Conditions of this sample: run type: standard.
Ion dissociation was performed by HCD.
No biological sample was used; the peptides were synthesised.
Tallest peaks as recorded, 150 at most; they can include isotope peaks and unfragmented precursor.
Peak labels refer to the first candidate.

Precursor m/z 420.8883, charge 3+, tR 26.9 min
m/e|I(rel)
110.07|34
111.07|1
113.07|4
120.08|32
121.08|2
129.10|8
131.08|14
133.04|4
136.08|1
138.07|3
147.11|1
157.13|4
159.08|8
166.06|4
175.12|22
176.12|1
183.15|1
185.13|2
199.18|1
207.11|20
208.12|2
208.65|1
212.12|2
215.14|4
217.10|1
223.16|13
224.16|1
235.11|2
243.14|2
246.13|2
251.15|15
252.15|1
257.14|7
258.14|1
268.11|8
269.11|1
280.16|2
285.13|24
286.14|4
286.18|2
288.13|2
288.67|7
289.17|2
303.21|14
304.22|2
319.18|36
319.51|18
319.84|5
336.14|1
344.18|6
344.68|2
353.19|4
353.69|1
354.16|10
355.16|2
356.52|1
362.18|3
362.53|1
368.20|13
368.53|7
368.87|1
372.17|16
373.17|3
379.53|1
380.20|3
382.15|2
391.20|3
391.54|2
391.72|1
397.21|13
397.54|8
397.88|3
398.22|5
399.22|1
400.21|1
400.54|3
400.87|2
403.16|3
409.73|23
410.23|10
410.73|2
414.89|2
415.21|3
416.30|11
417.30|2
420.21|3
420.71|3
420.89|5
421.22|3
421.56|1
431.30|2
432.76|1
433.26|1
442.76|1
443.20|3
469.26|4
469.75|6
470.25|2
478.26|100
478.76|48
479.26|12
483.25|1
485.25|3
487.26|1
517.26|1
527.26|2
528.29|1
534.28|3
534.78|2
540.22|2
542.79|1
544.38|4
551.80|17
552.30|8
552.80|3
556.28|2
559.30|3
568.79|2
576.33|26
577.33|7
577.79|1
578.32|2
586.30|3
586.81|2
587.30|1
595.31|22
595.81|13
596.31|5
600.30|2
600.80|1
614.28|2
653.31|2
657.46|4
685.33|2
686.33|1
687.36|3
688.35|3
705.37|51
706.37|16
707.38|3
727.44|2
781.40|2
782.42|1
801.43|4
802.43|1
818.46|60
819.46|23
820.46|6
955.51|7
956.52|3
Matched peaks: 175.12: y1 +R; 303.21: y2 +K; 416.30: y3 +L; 208.65: y3(2+); 576.33: y4 +C(cam); 288.67: y4(2+); 705.37: y5 +E; 353.19: y5(2+); 818.46: y6 +L; 409.73: y6(2+); 955.51: y7 +H; 478.26: y7(2+); 319.18: y7(3+); 551.80: y8(2+) +F; 368.20: y8(3+); 595.31: y9(2+) +S; 397.21: y9(3+); 159.08: b2 +AS; 443.20: b4 +FH; 556.28: b5 +L; 685.33: b6 +E; 286.18: y2-NH3; 559.30: y4-NH3; 280.16: y4-NH3(2+); 687.36: y5-H2O; 688.35: y5-NH3; 344.18: y5-H2O(2+); 801.43: y6-NH3; 469.26: y7-H2O(2+); 469.75: y7-NH3(2+); 542.79: y8-H2O(2+); 586.30: y9-H2O(2+); 288.13: b3-H2O; 131.08: a2; 528.29: a5; 414.89: prec-H2O(3+); 415.21: prec-NH3(3+); 420.89: prec(3+); 207.11: int(SF-CO); 215.14: int(LE-CO); 217.10: int(SF-H2O); 223.16: int(HL-CO); 235.11: int(SF); 243.14: int(LE); 251.15: int(HL); 257.14: int(FH-CO); 285.13: int(FH); 354.16: int(SFH-H2O); 362.18: int(HLE-H2O); 372.17: int(SFH); 380.20: int(HLE); 398.22: int(FHL); 403.16: int(LEC(cam)); 485.25: int(SFHL); 527.26: int(FHLE); 540.22: int(HLEC(cam)); 110.07: imm(H); 120.08: imm(F); 133.04: imm(C(cam)); 111.07: imm(H) isotope; 121.08: imm(F) isotope; 176.12: y1 isotope; 208.12: int(SF-CO) isotope; 224.16: int(HL-CO) isotope; 252.15: int(HL) isotope; 258.14: int(FH-CO) isotope; 286.14: int(FH) isotope; 289.17: y4(2+) isotope; 304.22: y2 isotope; 319.51: y7(3+) isotope; 319.84: y7(3+) 2nd isotope; 344.68: y5-H2O(2+) isotope; 353.69: y5(2+) isotope; 355.16: int(SFH-H2O) isotope; 368.53: y8(3+) isotope; 368.87: y8(3+) 2nd isotope; 373.17: int(SFH) isotope; 397.54: y9(3+) isotope; 397.88: y9(3+) 2nd isotope; 399.22: int(FHL) isotope; 410.23: y6(2+) isotope; 410.73: y6(2+) 2nd isotope; 417.30: y3 isotope; 421.22: prec(3+) isotope; 421.56: prec(3+) 2nd isotope; 470.25: y7-NH3(2+) isotope; 478.76: y7(2+) isotope; 479.26: y7(2+) 2nd isotope; 552.30: y8(2+) isotope; 552.80: y8(2+) 2nd isotope; 577.33: y4 isotope; 586.81: y9-H2O(2+) isotope; 595.81: y9(2+) isotope; 596.31: y9(2+) 2nd isotope; 686.33: b6 isotope; 706.37: y5 isotope; 707.38: y5 2nd isotope; 819.46: y6 isotope; 820.46: y6 2nd isotope; 956.52: y7 isotope
Candidate: ASFHLEC(cam)LKR (confidence 0.99)
Formula: C55H89N17O15S | Calculated mass: 1259.6445 Da | Precursor error: -1.1 ppm | Bond coverage: 9 of 9